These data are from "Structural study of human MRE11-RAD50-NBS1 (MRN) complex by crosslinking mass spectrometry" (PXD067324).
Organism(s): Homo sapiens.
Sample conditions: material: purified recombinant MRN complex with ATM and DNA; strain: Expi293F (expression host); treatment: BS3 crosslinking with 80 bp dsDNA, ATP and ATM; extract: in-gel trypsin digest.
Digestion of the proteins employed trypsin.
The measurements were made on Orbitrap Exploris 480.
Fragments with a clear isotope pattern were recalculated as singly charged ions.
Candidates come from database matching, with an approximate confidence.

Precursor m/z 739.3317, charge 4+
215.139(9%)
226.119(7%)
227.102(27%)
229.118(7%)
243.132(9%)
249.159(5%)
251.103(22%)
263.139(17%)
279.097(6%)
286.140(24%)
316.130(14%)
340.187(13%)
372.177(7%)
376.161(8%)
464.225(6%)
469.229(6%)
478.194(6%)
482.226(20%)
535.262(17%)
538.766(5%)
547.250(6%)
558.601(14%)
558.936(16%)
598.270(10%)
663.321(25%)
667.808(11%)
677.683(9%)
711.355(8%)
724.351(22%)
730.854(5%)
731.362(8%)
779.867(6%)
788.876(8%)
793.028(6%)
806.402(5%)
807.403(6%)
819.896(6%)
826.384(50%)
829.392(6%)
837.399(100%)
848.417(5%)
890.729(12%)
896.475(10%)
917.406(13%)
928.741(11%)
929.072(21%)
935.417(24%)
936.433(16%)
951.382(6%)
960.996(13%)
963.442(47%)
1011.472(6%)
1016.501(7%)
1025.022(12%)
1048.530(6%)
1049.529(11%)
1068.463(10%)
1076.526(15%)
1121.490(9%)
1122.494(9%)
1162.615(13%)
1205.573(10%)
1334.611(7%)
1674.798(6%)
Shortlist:
1. GLDYENKDWC(cam)PELEELHYQAAW(diox)R, probability 0.85
Molecular formula: C131H184N34O43S
Mass error: -0.0 ppm
Explained intensity: 71%
Organism: Homo sapiens
Fragment annotation:
- 215.139: int. EL-CO
- 227.102: int. PE
- 229.118: int. LD
- 243.132: int. EL
- 251.103: int. DY-CO
- 279.097: int. DY
- 286.140: b3
- 340.187: int. PEL
- 372.177: int. ELE
- 376.161: y2-NH3
- 464.225: y3
- 469.229: int. PELE
- 482.226: y7++
- 535.262: y4
- 538.766: y8++
- 558.601: y13+++
- 558.936: y13+++ iso1
- 598.270: int. PELEE
- 663.321: y5
- 667.808: y10++
- 711.355: int. PELEEL
- 724.351: y11++
- 779.867: y12-H2O++
- 788.876: y12++
- 793.028: y18+++
- 826.384: y6
- 837.399: y13++
- 928.741: y21+++
- 929.072: y21+++ iso1
- 935.417: b8
- 963.442: y7
- 1076.526: y8
- 1121.490: b9
- 1122.494: b9 iso1
- 1205.573: y9
- 1334.611: y10